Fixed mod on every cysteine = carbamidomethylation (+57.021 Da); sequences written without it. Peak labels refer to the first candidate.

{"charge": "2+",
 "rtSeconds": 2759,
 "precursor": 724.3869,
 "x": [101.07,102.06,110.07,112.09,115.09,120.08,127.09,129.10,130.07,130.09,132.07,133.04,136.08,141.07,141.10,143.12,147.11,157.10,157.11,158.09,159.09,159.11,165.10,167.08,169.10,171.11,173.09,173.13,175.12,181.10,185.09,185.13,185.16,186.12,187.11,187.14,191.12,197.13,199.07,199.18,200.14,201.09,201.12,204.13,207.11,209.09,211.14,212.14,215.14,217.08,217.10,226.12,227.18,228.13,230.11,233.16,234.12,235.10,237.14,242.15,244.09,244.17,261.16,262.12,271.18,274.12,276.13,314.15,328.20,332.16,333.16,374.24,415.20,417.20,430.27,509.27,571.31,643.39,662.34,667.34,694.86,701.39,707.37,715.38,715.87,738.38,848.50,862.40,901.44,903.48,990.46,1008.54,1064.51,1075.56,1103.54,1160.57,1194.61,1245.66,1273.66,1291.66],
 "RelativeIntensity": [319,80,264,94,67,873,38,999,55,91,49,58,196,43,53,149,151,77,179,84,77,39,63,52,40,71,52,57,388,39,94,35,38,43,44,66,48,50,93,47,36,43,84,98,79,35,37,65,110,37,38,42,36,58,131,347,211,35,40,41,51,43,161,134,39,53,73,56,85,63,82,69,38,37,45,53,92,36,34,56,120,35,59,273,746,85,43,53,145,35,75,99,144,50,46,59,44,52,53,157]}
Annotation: 101.07 Imm-Q; 112.09 Imm-R-NH3; 133.04 Imm-C(cam); 136.08 Imm-Y; 157.11 y1-H2O; 158.09 y1-NH3; 159.09 Imm-W; 175.12 y1; 237.14 b2-NH3; 271.18 y2-NH3; 328.20 y3-NH3; 715.38 prec-H2O 2+; 715.87 prec-NH3 2+; 848.50 y7; 862.40 b6; 990.46 b7; 1008.54 y8; 1103.54 b8; 1160.57 b9; 1194.61 y9; 1245.66 a10; 1273.66 b10; 1291.66 y10
Matches:
#1 RPWCYVQIGLR (0.99)
Modified residues: only the fixed ones; Formula: C66H102N20O15S; Monoisotopic mass: 1446.7554 Da; Bond coverage: 9 of 10; Taxon: Mus musculus

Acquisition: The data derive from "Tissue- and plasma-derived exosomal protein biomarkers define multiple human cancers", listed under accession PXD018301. Species listed for the study: Homo sapiens and Mus musculus. Sample details: strain: 4T1 (breast cancer cell line); material: exosomes from cell culture supernatant; extract: sequential ultracentrifugation, tryptic digest. Cleaved with trypsin. The spectra were recorded with HCD fragmentation.